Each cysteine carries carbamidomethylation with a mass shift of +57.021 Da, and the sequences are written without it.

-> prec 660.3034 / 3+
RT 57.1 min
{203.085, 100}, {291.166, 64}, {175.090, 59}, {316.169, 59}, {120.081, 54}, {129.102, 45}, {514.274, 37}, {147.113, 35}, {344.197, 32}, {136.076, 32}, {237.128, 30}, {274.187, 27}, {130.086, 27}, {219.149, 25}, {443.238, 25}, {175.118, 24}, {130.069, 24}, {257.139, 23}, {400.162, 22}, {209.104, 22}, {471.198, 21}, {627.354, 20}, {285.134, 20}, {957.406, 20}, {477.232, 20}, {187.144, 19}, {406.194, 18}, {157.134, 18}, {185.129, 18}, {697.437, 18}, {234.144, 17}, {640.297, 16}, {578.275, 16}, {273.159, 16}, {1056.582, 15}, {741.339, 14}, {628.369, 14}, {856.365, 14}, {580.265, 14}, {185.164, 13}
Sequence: MALVHFDAHTDTYAN[Deamidated]GSK 99%
PTMs: deamidation on N15
Formula: C86H127N23O29S
Theoretical neutral mass: 1977.8891 Da
Error: -0.4 ppm
Cleavages seen: 11 of 17
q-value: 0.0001
From protein: Agmatinase (speB, B4F1A3)
Location: 145-162
Observed mass: 1977.888 Da
Residues the ladder does not order: M1-A2, V4-H9
Marked peaks:
120.081 F immonium
129.102 y1-H2O
130.086 y1-NH3
136.076 Y immonium
147.113 y1
157.134 int(AL-CO)
175.090 a2
185.129 int(AL)
203.085 b2
209.104 int(AH)
234.144 y2
257.139 int(HF-CO)
273.159 y3-H2O
285.134 int(HF)
291.166 y3
316.169 b3
400.162 int(HFD)
406.194 y4
471.198 int(HFDA)
477.232 y5
640.297 y6
741.339 y7
856.365 y8
957.406 y9

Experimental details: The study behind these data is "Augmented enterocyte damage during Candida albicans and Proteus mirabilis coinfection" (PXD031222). Species in the dataset: Candida albicans and Proteus mirabilis HI4320. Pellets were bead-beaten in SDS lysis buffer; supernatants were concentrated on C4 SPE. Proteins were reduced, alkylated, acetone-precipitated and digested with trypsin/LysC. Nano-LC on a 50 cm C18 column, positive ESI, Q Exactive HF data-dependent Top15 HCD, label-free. The sample: strain: HI4320; medium: KBM cell culture medium; treatment: none (unconditioned medium); time: 5 h. Proteolytic enzyme: trypsin. The data come from Q Exactive HF.